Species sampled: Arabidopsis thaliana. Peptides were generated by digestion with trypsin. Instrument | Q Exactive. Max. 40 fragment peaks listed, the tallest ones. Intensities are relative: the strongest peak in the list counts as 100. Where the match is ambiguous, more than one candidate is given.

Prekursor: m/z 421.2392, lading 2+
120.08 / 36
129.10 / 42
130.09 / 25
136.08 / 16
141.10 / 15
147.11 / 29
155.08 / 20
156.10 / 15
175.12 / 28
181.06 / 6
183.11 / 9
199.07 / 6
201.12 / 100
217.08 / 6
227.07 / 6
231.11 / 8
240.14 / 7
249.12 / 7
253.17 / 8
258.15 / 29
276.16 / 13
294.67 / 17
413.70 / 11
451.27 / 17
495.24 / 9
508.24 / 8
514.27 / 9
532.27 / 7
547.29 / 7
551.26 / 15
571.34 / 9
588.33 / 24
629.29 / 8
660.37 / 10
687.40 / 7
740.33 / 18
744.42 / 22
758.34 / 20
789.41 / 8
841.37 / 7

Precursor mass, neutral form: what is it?
It is 840.464 Da, since (m/z − 1.00728) × 2 gives that value.

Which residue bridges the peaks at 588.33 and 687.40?
It works out to 99.07, which fits valine (V) (residue mass 99.07).

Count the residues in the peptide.
Peptide length = 7 residues.

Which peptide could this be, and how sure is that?
PGVHYIR [0.99]

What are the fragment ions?
- 136.08: immonium Y
- 155.08: b2
- 175.12: y1
- 294.67: y4++
- 451.27: y3
- 588.33: y4
- 687.40: y5
- 744.42: y6